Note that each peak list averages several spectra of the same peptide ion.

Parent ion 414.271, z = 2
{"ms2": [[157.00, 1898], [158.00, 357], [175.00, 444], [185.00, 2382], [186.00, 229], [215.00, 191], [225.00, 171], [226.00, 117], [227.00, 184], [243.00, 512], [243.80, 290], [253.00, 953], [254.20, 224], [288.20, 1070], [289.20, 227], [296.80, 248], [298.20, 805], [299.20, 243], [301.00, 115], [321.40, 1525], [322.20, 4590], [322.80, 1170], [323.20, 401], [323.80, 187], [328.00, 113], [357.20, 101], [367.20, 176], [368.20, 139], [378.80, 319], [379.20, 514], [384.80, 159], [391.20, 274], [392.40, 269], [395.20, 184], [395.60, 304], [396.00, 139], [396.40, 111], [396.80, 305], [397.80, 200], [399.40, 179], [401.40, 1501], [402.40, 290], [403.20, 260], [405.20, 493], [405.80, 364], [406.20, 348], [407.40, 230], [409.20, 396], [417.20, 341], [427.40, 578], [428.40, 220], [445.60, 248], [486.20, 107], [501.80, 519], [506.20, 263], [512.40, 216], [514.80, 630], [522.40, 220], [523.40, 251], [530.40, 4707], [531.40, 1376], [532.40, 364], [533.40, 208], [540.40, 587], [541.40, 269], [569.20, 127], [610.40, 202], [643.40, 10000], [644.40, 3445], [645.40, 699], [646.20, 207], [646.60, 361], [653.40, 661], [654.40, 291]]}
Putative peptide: ALIELLR - almost certain
Modifications: none; Calculated mass: 826.5276 Da; Matched intensity: 66%; Order not shown by the fragments: A1-L2
Peaks accounted for:
mz,ion
175.00,y1
288.20,y2
401.40,y3
530.40,y4
643.40,y5
322.20,y5(2+)
185.00,b2
298.20,b3
540.40,b5
653.40,b6
409.20,b4-H2O
522.40,b5-H2O
157.00,a2 or y1-H2O
402.40,y3 M+1
531.40,y4 M+1
541.40,b5 M+1
644.40,y5 M+1
654.40,b6 M+1

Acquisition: The sample originates from Danio rerio. Precursor fragmentation: CID. Fragment masses are of low resolution, good to about 0.5 m/z.